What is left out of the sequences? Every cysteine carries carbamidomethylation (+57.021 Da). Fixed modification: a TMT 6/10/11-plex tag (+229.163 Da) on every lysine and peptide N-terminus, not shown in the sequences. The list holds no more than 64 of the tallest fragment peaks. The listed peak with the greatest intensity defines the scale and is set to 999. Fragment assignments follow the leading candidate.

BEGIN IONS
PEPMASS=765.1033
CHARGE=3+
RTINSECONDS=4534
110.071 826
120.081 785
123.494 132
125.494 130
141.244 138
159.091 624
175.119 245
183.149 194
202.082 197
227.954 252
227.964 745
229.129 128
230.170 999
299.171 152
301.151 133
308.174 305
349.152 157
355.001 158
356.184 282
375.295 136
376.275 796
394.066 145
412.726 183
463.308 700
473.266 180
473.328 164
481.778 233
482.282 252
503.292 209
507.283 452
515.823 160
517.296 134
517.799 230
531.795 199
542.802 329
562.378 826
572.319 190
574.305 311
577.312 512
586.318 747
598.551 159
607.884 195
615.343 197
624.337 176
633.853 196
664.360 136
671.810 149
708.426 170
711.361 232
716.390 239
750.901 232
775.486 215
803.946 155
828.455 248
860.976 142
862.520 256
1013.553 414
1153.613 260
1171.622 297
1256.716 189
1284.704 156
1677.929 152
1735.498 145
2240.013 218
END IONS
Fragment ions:
mz,ion
376.275,y1 +K
463.308,y2 +S
562.378,y3 +V
775.486,y5 +NV
862.520,y6 +S
615.343,b3 +RND
308.174,b3(2+)
1013.553,b7
507.283,b7(2+)
542.802,b8(2+) +A
1171.622,b9 +S
586.318,b9(2+)
1284.704,b10 +L
716.390,b11(2+) +F
299.171,b3-H2O(2+)
1153.613,b9-H2O
577.312,b9-H2O(2+)
633.853,b10-H2O(2+)
750.901,b12-H2O(2+)
1256.716,a10
202.082,internal-SN
301.151,internal-SNV
349.152,internal-FSN
120.081,imm(F)
230.170,whole tag
Proposed sequence: RNDAVIDASLFSNVVSK [high]
Elemental formula: C95[13C]8H171N25[15N]2O31
Theoretical neutral mass: 2292.2843 Da
Precursor mass error: +1.6 ppm
Intensity explained: 52%
Bond coverage: 10 of 16
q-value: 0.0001
Order not shown by the fragments: R1-D3, A4-D7, N13-V14

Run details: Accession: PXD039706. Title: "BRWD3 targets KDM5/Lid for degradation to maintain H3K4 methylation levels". Taxonomy: Drosophila melanogaster. Proteolysis was carried out with trypsin. Peptides were fragmented with HCD and the spectra were recorded on Orbitrap Fusion.